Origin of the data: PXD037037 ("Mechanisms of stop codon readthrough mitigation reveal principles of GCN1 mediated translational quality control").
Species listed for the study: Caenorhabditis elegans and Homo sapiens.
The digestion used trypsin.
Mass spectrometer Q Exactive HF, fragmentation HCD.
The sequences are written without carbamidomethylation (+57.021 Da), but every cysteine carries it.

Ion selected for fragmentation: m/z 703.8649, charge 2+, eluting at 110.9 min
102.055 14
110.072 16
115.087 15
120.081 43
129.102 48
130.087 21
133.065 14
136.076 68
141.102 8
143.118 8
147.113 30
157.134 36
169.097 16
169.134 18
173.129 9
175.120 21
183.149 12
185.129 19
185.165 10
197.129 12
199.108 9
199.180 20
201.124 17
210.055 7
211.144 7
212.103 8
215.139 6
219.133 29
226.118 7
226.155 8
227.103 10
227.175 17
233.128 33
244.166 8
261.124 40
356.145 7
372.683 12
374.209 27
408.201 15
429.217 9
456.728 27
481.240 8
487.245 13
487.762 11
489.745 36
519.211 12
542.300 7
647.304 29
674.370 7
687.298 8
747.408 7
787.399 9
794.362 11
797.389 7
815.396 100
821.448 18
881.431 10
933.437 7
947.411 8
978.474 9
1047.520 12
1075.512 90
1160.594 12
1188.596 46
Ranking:
1. KPEEYPAPYLLS, 99%
Modifications: none | Monoisotopic mass: 1405.7129 Da | Error: +1.6 ppm | From protein: Uncharacterized protein K12H4.5 (K12H4.5, P34526) | Position in protein: 80-91 | Taxon: Caenorhabditis elegans | Precursor neutral mass: 1405.715 Da | Termini: one end was not made by the enzyme | Order not fixed by the main ion series: K1-P2, E3-Y5, L11-S12
Peak identities: 219.133 y2 | 226.155 b2 | 647.304 b5 | 372.683 b6++ | 815.396 b7 | 408.201 b7++ | 456.728 b8++ | 1075.512 b9 | 1188.596 b10 | 201.124 y2-H2O | 797.389 b7-H2O | 787.399 a7 | 1047.520 a9 | 1160.594 a10 | 356.145 int(PEE) | 374.209 int(PYL) | 429.217 int(YPAP) | 519.211 int(PEEY) | 542.300 int(PAPYL) | 687.298 int(PEEYPA) | 102.055 immonium E | 136.076 immonium Y